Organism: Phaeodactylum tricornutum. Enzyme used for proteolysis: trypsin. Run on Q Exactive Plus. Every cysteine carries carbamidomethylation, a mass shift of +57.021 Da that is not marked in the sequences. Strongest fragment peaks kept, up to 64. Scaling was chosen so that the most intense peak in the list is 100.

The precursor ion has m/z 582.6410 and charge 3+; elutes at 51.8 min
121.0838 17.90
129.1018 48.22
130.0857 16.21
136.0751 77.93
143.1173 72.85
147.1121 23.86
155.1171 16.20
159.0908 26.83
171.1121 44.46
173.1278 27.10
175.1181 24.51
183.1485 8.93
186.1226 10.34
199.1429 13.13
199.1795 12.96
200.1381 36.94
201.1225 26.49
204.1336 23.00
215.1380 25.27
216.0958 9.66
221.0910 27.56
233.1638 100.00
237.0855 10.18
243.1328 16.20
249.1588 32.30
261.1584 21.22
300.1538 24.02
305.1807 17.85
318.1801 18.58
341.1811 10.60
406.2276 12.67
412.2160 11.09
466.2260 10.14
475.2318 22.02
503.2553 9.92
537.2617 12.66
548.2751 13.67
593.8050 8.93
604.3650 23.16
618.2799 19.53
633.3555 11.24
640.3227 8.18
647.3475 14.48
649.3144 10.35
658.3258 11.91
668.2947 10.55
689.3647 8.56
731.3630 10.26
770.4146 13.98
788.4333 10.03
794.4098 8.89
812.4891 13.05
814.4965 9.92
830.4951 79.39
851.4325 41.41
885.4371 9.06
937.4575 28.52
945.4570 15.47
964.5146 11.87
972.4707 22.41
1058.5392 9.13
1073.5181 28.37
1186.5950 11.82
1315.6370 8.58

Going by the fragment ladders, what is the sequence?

Neutral mass 1744.901 Da (precursor m/z 582.6410, 3+).

y ions read from the C-terminal end; the starting point is water plus a proton (19.018):
y1 147.1121: +128.0943 = K
y2 204.1336: +57.0215 = G
y3 305.1807: +101.0471 = T
y4 406.2276: +101.0469 = T
y6 633.3555: +227.1279 = a gap that may be A + R, or L/I + N, or Q + V (this step gives no order)
y7 770.4146: +137.0591 = H
y8 885.4371: +115.0225 = D
y9 972.4707: +87.0336 = S
y10 1073.5181: +101.0474 = T
y11 1186.5950: +113.0769 = L/I
y12 1315.6370: +129.0420 = E
Intact peptide (MH+) less the final y ion: 430.27 = residues left unassigned

b ladder from the N-terminus, baseline proton = 1.007:
b2 261.1584: +260.1511 = a gap that may be F + L/I (this step gives no order)
b3 318.1801: +57.0217 = G

Between the cleavages of b 318.1801 and y 1315.6370, by the precursor mass: 113.10 = L/I

Reading, N- to C-terminus: <gap 260.1511>GLELTSDH<gap 227.1279>TTGK (unresolved stretches are given as masses). Leu and Ile weigh the same, so both are written L.

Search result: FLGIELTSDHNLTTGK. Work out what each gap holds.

260.1511 = FL (calculated 260.152)
227.1279 = NL (calculated 227.127)
Calculated mass 1744.900 Da; observed 1744.901 Da.

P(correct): 0.99
Peak identities: 129.1018 -> y1-18 | 130.0857 -> y1-17 | 147.1121 -> y1 | 186.1226 -> y2-18 | 204.1336 -> y2 | 233.1638 -> a2 | 261.1584 -> b2 | 300.1538 -> GIE internal | 305.1807 -> y3 | 318.1801 -> b3 | 406.2276 -> y4 | 537.2617 -> y10(2+) | 548.2751 -> b10-18(2+) | 593.8050 -> y11(2+) | 633.3555 -> y6 | 649.3144 -> y12-18(2+) | 658.3258 -> y12(2+) | 770.4146 -> y7 | 885.4371 -> y8 | 972.4707 -> y9 | 1073.5181 -> y10 | 1186.5950 -> y11 | 1315.6370 -> y12
Another precursor seems to contribute: YLPDKAIDVLDEAGAR, 3+, precursor 582.64. Ions: 175.1181 -> y1 | 503.2553 -> y5 | 618.2799 -> y6 | 731.3630 -> y7 | 945.4570 -> y9 | 1058.5392 -> y10